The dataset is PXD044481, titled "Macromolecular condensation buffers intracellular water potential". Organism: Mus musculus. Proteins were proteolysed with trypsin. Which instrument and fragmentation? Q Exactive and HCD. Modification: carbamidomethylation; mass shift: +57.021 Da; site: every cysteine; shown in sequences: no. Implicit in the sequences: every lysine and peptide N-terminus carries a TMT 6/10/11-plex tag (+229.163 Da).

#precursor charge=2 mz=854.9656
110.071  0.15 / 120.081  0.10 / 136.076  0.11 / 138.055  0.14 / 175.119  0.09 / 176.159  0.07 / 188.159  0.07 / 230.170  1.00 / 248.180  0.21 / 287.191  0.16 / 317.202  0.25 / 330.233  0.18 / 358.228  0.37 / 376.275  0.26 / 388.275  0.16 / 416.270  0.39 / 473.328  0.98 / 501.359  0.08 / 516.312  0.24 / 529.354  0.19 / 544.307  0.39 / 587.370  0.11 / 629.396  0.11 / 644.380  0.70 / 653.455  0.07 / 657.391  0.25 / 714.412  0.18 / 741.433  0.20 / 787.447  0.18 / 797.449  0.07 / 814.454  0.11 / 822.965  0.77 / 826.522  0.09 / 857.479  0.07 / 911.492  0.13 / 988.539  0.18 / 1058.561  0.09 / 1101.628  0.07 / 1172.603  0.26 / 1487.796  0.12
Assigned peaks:
y1 376.275
y2 473.328
y3 587.370
b1 287.191
b2 358.228
b3 544.307
b4 657.391
b5 714.412
y7-CH4SO 988.539
y8-CH4SO 1101.628
b6-CH4SO 797.449
b7-CH4SO 911.492
b8-CH4SO 1058.561
b9-CH4SO 1172.603
a2 330.233
a3 516.312
a4 629.396
precursor-CH4SO²⁺ 822.965
F immonium 120.081
cleaved tag 230.170
Call: GAWLGM(ox)NFNPK, probability 99%
PTMs: oxidation on M6
Chemical formula: C73[13C]8H123N17[15N]2O19S
Monoisotopic mass: 1707.9172 Da
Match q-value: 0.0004
Source protein: C-type mannose receptor 2 (Mrc2, Q64449)
Residues: 1325-1335
Taxon: Mus musculus